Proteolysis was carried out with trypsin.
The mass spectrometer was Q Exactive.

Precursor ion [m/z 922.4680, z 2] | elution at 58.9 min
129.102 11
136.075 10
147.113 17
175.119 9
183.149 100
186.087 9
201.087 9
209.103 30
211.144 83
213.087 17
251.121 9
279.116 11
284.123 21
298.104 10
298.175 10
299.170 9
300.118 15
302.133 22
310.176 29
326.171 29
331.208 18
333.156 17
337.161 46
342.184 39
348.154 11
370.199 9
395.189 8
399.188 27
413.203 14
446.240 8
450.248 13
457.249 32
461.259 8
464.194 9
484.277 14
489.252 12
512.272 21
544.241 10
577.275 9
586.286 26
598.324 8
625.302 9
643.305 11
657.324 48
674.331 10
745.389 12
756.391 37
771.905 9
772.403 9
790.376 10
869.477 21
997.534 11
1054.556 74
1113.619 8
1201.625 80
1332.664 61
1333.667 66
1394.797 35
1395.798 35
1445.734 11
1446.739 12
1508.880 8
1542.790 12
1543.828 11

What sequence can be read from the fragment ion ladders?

Neutral mass 1842.921 Da (precursor m/z 922.4680, 2+).

y ions: C-terminus first, starting mass water plus a proton (19.018):
y1 147.113: +128.095 = K
y2 310.176: +163.063 = Y
y3 457.249: +147.073 = F
y4 586.286: +129.037 = E
y5 657.324: +71.038 = A
y6 756.391: +99.067 = V
y7 869.477: +113.086 = L/I
y8 997.534: +128.057 = Q
y9 1054.556: +57.022 = G
y10 1201.625: +147.069 = F
y11 1332.664: +131.039 = M
y12 1445.734: +113.070 = L/I
y13 1542.790: +97.056 = P
Whole peptide (MH+) minus the last y ion: 301.14 = a stretch that the mass alone does not identify

b series read N-terminus first; origin at a proton (1.007):
b 302.133: +301.126 = possibly D + W
b 399.188: +97.055 = P
b 512.272: +113.084 = L/I
b 643.305: +131.033 = M
b 790.376: +147.071 = F

What the steps support is [gap 301.126]PLMFGQLVAEFYK; they leave the rest open. I and L are not distinguished.

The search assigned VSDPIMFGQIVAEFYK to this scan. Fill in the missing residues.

- VSD: calculated 301.127, observed 301.126
Its calculated mass is 1842.923 Da, and the precursor gives 1842.921.

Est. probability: 99%
Peak annotations:
147.11  y1
310.18  y2
457.25  y3
586.29  y4
657.32  y5
756.39  y6
869.48  y7
997.53  y8
1054.56  y9
1201.63  y10
1332.66  y11
1445.73  y12
1542.79  y13
771.91  y13^2
302.13  b3
399.19  b4
512.27  b5
643.31  b6
790.38  b7
129.10  y1-H2O
284.12  b3-H2O
625.30  b6-H2O
484.28  a5
183.15  internal-PI-CO
186.09  internal-GQ
201.09  internal-AE
211.14  internal-PI
213.09  internal-DP
251.12  internal-MF-CO
279.12  internal-MF
299.17  internal-GQI
300.12  internal-SDP
326.17  internal-DPI
333.16  internal-FGQ
342.18  internal-PIM
348.15  internal-AEF
413.20  internal-SDPI
446.24  internal-FGQI
464.19  internal-MFGQ
489.25  internal-PIMF
674.33  internal-PIMFGQ
136.08  Imm-Y
772.40  y13^2 iso1
1333.67  y11 iso1
1446.74  y12 iso1